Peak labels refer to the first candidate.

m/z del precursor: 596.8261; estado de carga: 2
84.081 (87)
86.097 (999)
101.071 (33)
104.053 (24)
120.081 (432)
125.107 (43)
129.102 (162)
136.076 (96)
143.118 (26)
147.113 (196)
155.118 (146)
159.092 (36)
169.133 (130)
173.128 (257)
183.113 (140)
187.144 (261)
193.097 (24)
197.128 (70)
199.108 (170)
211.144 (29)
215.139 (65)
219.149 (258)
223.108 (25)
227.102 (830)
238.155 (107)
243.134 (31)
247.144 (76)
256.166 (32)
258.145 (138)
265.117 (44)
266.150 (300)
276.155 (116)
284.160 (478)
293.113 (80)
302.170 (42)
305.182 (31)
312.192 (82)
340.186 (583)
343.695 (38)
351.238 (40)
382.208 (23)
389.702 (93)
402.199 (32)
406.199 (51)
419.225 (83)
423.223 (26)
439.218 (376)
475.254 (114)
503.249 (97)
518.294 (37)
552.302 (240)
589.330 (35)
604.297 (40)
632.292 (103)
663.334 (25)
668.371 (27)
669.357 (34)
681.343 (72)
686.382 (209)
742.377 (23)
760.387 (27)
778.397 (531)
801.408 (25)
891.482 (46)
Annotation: y1 147.113, y2 276.155, y3 439.218, y4 552.302, y5 681.343, y6 778.397, y6 2+ 389.702, y7 891.482, b3 302.170, y1-H2O 129.102, y2-H2O 258.145, y5-H2O 663.334, y6-H2O 760.387, b2-H2O 183.113, b3-H2O 284.160, a2 173.128, int. TL-CO 187.144, int. TL-H2O 197.128, int. PE-CO 199.108, int. LP 211.144, int. TL 215.139, int. PE 227.102, int. EI 243.134, int. YE-CO 265.117, int. YE 293.113, int. TLP 312.192, int. LPE 340.186, int. EIY 406.199, int. PEIY 503.249, int. PEIYE 632.292, imm. K-NH3 84.081, imm. L/I 86.097, imm. Y 136.076
Peptide candidates: {"LSTLPEIYEK": "99%"}
Formula: C55H89N11O18; Calculated monoisotopic mass: 1191.6387 Da; Intensity explained: 72%; Backbone bonds with an ion: 7 of 9; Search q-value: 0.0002; Source protein: Alcohol dehydrogenase 1 (ADH1, P00330); Protein positions: 323-332; Taxon: Saccharomyces cerevisiae; Measured neutral mass: 1191.638 Da

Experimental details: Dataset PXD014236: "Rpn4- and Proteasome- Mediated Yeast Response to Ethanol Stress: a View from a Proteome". Taxon: Saccharomyces cerevisiae. Baker's yeast strains (wild type, RPN4 deletion, and reduced-proteasome PRE1 promoter mutant) were exposed briefly to ethanol. The proteomes were compared to see how the ubiquitin-proteasome system and Rpn4 shape the ethanol stress response. Sample conditions: medium: YPD. Enzymatic digestion was performed using trypsin. Mass spectrometer: Q Exactive HF.